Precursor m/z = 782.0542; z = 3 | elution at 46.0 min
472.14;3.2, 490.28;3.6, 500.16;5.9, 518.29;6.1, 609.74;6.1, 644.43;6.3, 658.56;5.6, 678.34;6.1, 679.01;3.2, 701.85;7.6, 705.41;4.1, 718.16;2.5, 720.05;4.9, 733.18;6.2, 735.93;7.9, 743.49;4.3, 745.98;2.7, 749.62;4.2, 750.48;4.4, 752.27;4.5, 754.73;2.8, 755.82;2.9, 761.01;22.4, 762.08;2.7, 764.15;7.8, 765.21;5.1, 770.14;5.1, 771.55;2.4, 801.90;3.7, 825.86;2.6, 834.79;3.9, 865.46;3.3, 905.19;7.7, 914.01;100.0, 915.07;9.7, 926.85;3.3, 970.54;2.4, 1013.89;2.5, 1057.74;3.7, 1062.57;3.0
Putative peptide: MVSSLPSTADPSHQTM(ox)PANK(tmt) (confidence 99%)
Elemental formula: C95[13C]4H163N26[15N]O34S2
Monoisotopic mass: 2343.1402 Da
Backbone bonds with an ion: 7 of 19
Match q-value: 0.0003
From protein: SPATS2-like protein (SPATS2L, Q9NUQ6)
Protein's organism: Homo sapiens
Measured neutral mass: 2343.141 Da
Residues whose order the peaks leave open: M1-V2, S7-T8, P11-K20
Fragment ions:
914.01  y15++
761.01  b15-H2O++
735.93  y11++
518.29  b5
678.34  y10++
1057.74  y18++
865.46  y14++
771.55  y12++
970.54  y16++

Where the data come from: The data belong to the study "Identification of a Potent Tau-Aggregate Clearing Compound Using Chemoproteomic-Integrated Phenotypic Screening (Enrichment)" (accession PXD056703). The sample is from Homo sapiens. Recorded for this sample: strain: SH-SY5Y; material: cell lysate; extract: streptavidin enrichment of probe-labelled proteins. The peptides result from digestion with trypsin. Spectra from Orbitrap Fusion Lumos, fragmentation method CID. Fragment masses are of low resolution, good to about 0.5 m/z.